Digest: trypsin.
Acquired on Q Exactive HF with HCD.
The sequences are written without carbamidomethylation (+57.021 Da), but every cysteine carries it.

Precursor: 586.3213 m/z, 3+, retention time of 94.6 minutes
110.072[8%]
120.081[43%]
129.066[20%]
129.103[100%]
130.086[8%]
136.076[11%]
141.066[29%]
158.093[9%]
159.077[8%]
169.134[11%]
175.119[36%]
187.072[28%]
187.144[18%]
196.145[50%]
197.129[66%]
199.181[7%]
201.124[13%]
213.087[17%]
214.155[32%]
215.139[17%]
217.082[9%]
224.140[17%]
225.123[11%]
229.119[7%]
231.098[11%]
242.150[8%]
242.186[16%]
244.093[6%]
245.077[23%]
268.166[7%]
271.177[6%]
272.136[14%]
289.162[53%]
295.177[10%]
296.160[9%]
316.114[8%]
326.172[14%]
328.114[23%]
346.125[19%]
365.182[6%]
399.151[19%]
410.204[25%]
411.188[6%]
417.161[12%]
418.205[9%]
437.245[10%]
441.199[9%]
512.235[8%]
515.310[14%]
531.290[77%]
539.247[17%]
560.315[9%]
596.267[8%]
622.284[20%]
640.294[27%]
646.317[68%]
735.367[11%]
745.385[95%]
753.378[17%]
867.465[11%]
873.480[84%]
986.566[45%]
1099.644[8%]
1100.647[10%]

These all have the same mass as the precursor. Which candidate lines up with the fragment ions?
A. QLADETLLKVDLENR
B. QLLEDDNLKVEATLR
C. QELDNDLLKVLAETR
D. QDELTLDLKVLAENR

Answer: A

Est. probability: 99%
Assignments:
m/z 158.093: y(1)-NH3
m/z 159.077: int AD-CO
m/z 175.119: y(1)
m/z 187.072: int AD
m/z 187.144: int TL-CO
m/z 197.129: int TL-H2O
m/z 201.124: int DL-CO
m/z 213.087: int ET-H2O
m/z 214.155: a(2)
m/z 215.139: int TL
m/z 217.082: int DE-CO
m/z 224.140: b(2)-H2O
m/z 225.123: b(2)-NH3
m/z 229.119: int DL
m/z 231.098: int ET
m/z 242.150: b(2)
m/z 242.186: int LK
m/z 244.093: int EN
m/z 245.077: int DE
m/z 272.136: y(2)-NH3
m/z 289.162: y(2)
m/z 295.177: b(3)-H2O
m/z 296.160: b(3)-NH3
m/z 316.114: int ADE
m/z 328.114: int DET-H2O
m/z 346.125: int DET
m/z 410.204: b(4)-H2O
m/z 411.188: b(4)-NH3
m/z 417.161: int ADET
m/z 418.205: y(3)
m/z 437.245: y(7) 2+
m/z 531.290: y(4)
m/z 539.247: b(5)-H2O
m/z 640.294: b(6)-H2O
m/z 646.317: y(5)
m/z 745.385: y(6)
m/z 753.378: b(7)-H2O
m/z 873.480: y(7)
m/z 986.566: y(8)
m/z 1099.644: y(9)
m/z 1100.647: y(9) isotope